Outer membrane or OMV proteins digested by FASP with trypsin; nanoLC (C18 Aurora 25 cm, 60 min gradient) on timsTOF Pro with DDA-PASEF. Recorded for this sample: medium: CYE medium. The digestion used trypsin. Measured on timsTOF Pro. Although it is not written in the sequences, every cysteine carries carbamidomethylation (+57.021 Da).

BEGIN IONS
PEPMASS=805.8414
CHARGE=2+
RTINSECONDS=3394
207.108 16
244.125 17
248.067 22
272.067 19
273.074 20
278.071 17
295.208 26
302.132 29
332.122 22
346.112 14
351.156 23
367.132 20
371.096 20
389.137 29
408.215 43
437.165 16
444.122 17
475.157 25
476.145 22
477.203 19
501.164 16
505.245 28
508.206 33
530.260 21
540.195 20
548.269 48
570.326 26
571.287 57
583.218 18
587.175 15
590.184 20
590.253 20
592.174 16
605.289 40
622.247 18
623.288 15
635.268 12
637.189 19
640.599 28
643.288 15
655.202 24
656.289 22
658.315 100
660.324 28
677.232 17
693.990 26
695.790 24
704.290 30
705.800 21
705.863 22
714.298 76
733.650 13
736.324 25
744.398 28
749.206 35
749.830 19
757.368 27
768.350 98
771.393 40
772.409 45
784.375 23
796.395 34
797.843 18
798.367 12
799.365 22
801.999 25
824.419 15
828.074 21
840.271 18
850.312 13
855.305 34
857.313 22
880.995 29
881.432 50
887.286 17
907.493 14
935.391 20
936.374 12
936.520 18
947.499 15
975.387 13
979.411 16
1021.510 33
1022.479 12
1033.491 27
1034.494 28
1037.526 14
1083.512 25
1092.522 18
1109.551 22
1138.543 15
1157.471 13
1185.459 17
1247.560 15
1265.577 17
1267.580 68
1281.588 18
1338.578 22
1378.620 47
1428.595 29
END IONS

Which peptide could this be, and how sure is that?
NACEDSYISYFNK (99%)

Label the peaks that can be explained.
ion	m/z
y5	658.315
y4	571.287
y3	408.215
y6	771.393
y8	1021.510
y11-H2O++	704.290
b4	475.157
b5	590.184
b7	840.271
y2-NH3	244.125
b10-H2O	1185.459
y10	1265.577
b6	677.232
y10-H2O	1247.560
b3	346.112

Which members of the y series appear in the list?
y3, y4, y5, y6, y8 and y10.

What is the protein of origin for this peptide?
Lipoprotein (SAMN05444388_106112, A0A1M5PZC4), residues 349 to 361.